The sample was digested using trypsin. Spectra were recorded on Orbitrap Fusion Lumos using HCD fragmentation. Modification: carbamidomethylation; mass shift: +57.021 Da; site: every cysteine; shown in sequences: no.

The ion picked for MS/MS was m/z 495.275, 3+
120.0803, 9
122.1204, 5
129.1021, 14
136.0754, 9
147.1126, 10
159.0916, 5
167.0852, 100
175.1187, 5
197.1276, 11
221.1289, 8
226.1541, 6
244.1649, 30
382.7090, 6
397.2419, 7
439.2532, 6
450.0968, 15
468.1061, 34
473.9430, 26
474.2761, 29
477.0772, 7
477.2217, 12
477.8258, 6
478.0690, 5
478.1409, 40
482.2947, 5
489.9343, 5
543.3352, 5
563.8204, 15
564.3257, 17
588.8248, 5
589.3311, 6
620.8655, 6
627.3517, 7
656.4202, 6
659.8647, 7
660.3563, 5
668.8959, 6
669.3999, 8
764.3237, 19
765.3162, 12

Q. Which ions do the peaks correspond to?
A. 147.1126 y1 +K | 244.1649 y2 +P | 543.3352 y4 +WL | 656.4202 y5 +L | 397.2419 y6^2+ +H | 482.2947 y8^2+ +GL | 563.8204 y9^2+ +Y | 668.8959 y11^2+ +PL | 129.1021 y1-18 | 226.1541 y2-18 | 627.3517 b6-64 | 660.3563 b11-18^2+ | 473.9430 precursor-64^3+ | 136.0754 imm(Y) | 159.0916 imm(W) | 474.2761 precursor-64^3+ 13C | 564.3257 y9^2+ 13C | 669.3999 y11^2+ 13C

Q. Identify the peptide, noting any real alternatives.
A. M[Oxidation]PLYGLHLWLPK [firm]